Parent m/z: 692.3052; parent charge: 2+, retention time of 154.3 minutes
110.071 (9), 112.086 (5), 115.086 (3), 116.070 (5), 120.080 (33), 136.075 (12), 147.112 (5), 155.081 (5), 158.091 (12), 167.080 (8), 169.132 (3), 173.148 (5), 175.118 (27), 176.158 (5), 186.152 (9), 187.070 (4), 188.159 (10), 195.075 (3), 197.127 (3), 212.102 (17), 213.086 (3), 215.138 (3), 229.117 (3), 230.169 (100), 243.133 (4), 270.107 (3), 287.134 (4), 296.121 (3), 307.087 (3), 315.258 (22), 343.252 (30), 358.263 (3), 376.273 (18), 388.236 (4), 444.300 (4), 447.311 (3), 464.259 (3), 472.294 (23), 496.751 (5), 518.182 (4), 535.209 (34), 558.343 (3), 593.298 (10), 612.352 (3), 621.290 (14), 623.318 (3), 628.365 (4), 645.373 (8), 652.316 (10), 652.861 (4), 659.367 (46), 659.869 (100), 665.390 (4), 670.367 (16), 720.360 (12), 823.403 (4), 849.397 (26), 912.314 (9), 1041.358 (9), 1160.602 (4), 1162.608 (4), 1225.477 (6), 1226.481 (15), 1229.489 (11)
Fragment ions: immonium R-NH3 112.086, y1-NH3 158.091, y1 175.118, intact tag 230.169, y2-NH3 307.087, a1 315.258, b1 343.252, a2 444.300, b2 472.294, y4-NH3 518.182, y4 535.209, a3 593.298, b3 621.290, b4 720.360, b5 849.397, y7 912.314, y8 1041.358
Match: (tmt)-LEC(mmts)VEPNC(mmts)R
Match confidence: 0.99
Alternative assignments: none
Chemical formula: C52[13C]4H95N14[15N]O17S4
Monoisotopic mass: 1382.6018 Da
Error: -4.3 ppm
Explained intensity: 44%
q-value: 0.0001

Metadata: Organisms in this study: Mus musculus and Rattus norvegicus. Digestion of the proteins employed trypsin. MS used: Q Exactive HF.